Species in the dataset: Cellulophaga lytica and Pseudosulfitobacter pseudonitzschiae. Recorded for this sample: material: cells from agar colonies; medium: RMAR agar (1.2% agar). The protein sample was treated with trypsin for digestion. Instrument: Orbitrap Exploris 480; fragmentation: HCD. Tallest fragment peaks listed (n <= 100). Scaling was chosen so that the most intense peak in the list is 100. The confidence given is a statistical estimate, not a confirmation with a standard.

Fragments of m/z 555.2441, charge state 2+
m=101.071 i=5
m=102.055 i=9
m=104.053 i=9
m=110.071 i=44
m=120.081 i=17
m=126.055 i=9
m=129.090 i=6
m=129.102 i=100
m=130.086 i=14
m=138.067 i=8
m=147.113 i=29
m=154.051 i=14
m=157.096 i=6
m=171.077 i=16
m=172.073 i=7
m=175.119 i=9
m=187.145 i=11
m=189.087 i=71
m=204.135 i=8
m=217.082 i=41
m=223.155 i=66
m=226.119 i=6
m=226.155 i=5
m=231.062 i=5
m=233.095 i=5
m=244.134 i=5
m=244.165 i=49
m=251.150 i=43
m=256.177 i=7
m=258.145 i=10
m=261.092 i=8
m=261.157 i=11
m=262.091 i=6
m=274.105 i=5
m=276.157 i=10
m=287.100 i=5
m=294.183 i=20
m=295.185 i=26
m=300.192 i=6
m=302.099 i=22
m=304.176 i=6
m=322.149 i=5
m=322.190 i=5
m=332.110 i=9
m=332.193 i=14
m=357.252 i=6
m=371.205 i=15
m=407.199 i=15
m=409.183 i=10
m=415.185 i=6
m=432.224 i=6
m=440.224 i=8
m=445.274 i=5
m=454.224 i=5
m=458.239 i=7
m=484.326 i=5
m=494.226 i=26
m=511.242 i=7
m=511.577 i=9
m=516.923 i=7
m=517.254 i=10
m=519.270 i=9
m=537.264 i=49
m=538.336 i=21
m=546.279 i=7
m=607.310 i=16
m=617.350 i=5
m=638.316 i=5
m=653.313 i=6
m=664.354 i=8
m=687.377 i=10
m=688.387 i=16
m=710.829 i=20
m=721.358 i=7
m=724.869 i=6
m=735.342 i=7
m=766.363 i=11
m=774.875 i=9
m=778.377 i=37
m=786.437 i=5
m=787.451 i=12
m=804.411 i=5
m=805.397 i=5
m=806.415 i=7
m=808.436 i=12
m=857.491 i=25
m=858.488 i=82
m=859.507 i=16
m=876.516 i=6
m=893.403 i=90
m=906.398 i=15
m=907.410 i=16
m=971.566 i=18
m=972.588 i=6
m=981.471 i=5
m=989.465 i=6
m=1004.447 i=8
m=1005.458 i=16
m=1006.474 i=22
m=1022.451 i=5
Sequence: SEDGNLSMEK (firm)
Cleavages seen: 9 of 9 | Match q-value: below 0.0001
Identified fragments:
- 147.113: y1
- 276.157: y2
- 407.199: y3
- 494.226: y4
- 607.310: y5
- 721.358: y6
- 778.377: y7
- 893.403: y8
- 1022.451: y9
- 217.082: b2
- 332.110: b3
- 129.102: y1-H2O
- 130.086: y1-NH3
- 258.145: y2-H2O
- 1004.447: y9-H2O
- 189.087: a2
- 287.100: internal DGN
- 302.099: internal EDG
- 102.055: E immonium
- 104.053: M immonium
Probably co-isolated: HIAVAGNIGAGK/2 at m/z 554.32, with y2 204.135, b2 251.150, b3 322.190, y4 332.193, y5 445.274, y8 687.377